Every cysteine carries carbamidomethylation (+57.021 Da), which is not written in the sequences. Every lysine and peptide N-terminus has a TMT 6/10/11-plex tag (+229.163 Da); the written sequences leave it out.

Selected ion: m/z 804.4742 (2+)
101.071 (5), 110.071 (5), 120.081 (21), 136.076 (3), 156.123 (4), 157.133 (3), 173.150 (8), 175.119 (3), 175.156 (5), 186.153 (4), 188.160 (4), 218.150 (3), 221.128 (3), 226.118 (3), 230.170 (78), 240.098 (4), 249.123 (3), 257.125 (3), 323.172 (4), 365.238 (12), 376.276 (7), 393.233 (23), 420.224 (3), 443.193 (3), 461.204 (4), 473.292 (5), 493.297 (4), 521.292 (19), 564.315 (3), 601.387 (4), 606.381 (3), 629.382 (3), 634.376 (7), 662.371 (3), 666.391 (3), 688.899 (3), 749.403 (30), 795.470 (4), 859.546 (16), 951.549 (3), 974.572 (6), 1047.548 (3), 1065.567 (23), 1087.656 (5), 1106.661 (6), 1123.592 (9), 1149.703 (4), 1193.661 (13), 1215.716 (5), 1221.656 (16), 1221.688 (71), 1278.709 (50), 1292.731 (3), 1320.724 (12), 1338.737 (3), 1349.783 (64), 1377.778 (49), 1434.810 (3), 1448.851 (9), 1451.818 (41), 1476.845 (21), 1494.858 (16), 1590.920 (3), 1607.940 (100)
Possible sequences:
* YQLDKDGVVL - 99%
Mods: only the fixed ones | Chemical formula: C68[13C]8H124N14[15N]2O21 | Calculated monoisotopic mass: 1606.9336 Da | Protein: Protein disulfide-isomerase (P4HB, P07237) | Residues: 196-205 | Organism: Homo sapiens | Observed mass: 1606.934 Da | Specificity: one end was not made by the enzyme | Residues the ladder does not order: none
Annotated peaks: [(859.546, "y6"), (974.572, "y7"), (1087.656, "y8"), (1215.716, "y9"), (393.233, "b1"), (521.292, "b2"), (634.376, "b3"), (749.403, "b4"), (1106.661, "b5"), (1221.688, "b6"), (1278.709, "b7"), (1377.778, "b8"), (1476.845, "b9"), (365.238, "a1"), (493.297, "a2"), (606.381, "a3"), (1349.783, "a8"), (1448.851, "a9"), (795.470, "precursor-H2O++"), (1607.940, "precursor"), (629.382, "int KDGV"), (101.071, "imm(Q)"), (136.076, "imm(Y)"), (230.170, "whole tag")]

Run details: The biological source of the sample is Homo sapiens. Experimental condition: material: esophageal biopsy; multiplexed: Barrett's esophagus, paired adjacent normal and non-Barrett's control biopsies. Proteolysis: trypsin. Instrument used: Q Exactive HF-X. Fragment peaks have been charge-reduced to 1+ wherever their charge could be determined.